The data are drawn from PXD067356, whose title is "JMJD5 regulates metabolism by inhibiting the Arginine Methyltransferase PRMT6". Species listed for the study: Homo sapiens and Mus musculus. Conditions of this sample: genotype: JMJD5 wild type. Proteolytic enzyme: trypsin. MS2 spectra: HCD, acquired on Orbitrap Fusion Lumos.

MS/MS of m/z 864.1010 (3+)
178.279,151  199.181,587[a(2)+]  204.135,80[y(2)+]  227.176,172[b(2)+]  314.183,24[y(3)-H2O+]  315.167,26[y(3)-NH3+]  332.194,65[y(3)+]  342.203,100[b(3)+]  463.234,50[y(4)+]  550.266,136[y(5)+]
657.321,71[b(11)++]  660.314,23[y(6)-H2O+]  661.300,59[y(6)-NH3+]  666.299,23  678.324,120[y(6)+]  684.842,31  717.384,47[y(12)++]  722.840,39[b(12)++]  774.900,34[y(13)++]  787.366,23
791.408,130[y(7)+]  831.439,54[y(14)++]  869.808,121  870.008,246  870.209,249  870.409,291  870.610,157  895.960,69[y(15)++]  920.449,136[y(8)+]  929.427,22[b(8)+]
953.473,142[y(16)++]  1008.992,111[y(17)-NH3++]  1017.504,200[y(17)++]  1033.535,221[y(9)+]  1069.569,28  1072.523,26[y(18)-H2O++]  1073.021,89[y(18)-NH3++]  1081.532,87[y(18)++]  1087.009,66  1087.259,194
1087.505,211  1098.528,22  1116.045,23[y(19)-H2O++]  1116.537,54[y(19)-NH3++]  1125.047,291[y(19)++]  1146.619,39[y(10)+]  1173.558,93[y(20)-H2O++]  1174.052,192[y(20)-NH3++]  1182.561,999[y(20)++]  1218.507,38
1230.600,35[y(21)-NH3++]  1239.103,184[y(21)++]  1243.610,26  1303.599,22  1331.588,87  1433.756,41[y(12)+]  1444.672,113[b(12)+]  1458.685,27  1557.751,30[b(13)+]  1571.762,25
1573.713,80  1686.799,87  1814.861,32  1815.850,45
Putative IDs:
- IIDSQQDEIDRMILEIQSMQGK	high, 99%
Mods: none
Formula: C108H184N30O39S2
Calculated monoisotopic mass: 2589.2778 Da
Mass error: +1.3 ppm
Explained intensity: 69%
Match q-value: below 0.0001
From protein: Centrosomal protein of 85 kDa-like (CEP85L, Q5SZL2)
Position in protein: 622-643
Measured neutral mass: 2589.281 Da